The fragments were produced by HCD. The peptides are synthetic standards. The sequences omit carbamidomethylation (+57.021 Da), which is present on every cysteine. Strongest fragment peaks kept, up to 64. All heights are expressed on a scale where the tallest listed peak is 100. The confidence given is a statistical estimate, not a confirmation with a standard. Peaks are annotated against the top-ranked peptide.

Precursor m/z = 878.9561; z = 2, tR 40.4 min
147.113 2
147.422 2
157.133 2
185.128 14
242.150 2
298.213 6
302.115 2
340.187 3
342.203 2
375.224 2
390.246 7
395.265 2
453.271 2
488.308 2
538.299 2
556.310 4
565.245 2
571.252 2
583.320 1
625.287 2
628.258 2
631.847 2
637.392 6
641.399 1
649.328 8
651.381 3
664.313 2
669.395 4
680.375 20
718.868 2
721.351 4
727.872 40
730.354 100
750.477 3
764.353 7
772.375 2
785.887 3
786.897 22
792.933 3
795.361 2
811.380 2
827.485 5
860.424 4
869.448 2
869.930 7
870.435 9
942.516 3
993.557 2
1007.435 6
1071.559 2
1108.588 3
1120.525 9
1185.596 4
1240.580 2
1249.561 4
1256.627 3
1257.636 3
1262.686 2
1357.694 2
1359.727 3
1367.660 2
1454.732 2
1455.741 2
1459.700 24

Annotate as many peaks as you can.
147.113 y1; 157.133 a2; 185.128 b2; 242.150 LQ internal; 298.213 b3; 340.187 PLE internal; 390.246 y3; 395.265 b4; 453.271 LPLE internal; 625.287 y11++; 637.392 b6; 649.328 y6; 721.351 y13-H2O++; 730.354 y13++; 750.477 b7; 764.353 y7; 786.897 y14++; 993.557 b9; 1007.435 y9; 1108.588 b10; 1120.525 y10; 1249.561 y11; 1367.660 b13; 1459.700 y13

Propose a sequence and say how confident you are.
ALLPLELQDDGSDSRK [0.99]

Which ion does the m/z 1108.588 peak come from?
For m/z 1108.588, the assignment is b10: the first 10 residues (ALLPLELQDD), charge 1+.

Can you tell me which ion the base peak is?
m/z 730.354 represents y13++, namely the last 13 residues (PLELQDDGSDSRK), charge 2+.